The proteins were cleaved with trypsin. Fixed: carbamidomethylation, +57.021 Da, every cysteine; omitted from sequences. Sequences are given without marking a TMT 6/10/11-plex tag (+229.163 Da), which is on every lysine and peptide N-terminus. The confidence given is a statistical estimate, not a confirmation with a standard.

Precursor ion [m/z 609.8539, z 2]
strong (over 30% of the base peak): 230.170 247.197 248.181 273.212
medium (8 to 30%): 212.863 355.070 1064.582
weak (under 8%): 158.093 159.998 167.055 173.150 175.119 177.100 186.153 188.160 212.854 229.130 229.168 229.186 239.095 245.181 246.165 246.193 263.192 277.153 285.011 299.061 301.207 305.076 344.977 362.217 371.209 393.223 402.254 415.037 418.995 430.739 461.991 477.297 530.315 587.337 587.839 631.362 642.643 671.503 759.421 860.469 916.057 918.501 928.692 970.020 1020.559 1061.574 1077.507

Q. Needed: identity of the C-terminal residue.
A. Arginine [R].

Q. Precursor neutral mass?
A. A neutral mass of 1217.693 Da follows from (m/z − 1.00728) × 2.

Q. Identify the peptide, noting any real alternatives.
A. ATQTQTLAR - 0.99

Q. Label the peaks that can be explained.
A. 175.12 is y1; 918.50 is y8; 301.21 is b1; 402.25 is b2; 530.32 is b3; 631.36 is b4; 759.42 is b5; 860.47 is b6; 158.09 is y1-NH3; 229.13 is y2-NH3; 273.21 is a1; 230.17 is intact tag

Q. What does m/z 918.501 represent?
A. That's y8 at m/z 918.501, in other words the last 8 residues (TQTQTLAR), charge 1+.